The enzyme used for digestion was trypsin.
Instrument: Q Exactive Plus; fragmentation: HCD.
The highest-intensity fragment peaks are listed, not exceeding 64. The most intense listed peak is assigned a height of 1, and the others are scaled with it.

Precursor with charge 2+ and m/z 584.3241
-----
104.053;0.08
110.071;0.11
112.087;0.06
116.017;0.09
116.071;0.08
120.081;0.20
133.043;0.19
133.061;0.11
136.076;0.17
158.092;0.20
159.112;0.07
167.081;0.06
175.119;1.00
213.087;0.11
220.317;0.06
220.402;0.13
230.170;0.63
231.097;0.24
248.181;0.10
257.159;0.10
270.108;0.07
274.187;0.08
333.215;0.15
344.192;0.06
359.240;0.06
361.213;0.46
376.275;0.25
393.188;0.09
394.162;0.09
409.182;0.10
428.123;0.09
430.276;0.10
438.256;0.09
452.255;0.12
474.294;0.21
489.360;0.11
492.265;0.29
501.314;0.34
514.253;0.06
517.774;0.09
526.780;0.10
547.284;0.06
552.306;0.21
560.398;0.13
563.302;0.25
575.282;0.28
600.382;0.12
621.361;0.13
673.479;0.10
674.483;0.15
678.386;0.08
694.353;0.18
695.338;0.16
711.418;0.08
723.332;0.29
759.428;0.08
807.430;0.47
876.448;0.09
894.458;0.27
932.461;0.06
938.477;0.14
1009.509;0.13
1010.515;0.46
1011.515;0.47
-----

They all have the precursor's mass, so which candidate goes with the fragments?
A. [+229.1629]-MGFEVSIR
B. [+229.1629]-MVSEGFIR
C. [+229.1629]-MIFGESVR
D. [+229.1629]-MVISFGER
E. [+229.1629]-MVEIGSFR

Candidate C: [+229.1629]-MIFGESVR.

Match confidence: 0.99
Identified fragments: 175.119 -> y1, 274.187 -> y2, 547.284 -> y5, 694.353 -> y6, 361.213 -> b1, 474.294 -> b2, 621.361 -> b3, 678.386 -> b4, 807.430 -> b5, 894.458 -> b6, 158.092 -> y1-NH3, 257.159 -> y2-NH3, 344.192 -> y3-NH3, 876.448 -> b6-H2O, 333.215 -> a1, 104.053 -> imm(M), 112.087 -> imm(R-NH3), 120.081 -> imm(F), 230.170 -> tag ion